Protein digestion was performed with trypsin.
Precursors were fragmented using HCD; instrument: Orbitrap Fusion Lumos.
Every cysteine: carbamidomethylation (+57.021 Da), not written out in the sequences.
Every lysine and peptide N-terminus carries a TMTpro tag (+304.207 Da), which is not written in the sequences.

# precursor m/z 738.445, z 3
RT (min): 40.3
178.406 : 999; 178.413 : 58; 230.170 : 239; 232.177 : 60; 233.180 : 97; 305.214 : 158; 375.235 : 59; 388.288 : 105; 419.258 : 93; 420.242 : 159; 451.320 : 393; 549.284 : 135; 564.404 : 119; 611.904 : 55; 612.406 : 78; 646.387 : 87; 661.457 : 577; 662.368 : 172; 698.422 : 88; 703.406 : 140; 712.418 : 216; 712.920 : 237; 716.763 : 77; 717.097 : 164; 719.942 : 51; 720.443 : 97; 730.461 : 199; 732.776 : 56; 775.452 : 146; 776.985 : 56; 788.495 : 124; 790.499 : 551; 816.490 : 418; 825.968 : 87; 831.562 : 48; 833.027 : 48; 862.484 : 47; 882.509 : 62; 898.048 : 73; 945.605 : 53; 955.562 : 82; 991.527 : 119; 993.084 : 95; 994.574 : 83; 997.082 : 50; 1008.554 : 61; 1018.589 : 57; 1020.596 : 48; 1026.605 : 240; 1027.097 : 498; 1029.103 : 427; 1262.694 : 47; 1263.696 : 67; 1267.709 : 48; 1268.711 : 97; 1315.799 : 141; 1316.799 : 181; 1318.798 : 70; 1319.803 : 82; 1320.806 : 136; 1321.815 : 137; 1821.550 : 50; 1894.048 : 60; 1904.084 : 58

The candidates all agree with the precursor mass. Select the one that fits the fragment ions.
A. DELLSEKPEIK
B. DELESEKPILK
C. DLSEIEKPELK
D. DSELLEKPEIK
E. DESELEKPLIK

Candidate A, DELLSEKPEIK. Matching the b and y ions to the spectrum gives 13 for A, 6 for B, 8 for C, 8 for D and 5 for E.

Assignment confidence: near certain
Peak labels:
305.214: whole tag
420.242: b1
451.320: y1
549.284: b2
564.404: y2
611.904: y5 2+
612.406: y5 2+ M+1
662.368: b3
703.406: b7-H2O 2+
712.418: b7 2+
712.920: b7 2+ M+1
719.942: y7 2+
732.776: precursor-NH3 3+
775.452: b4
790.499: y4
833.027: y9 2+
862.484: b5
991.527: b6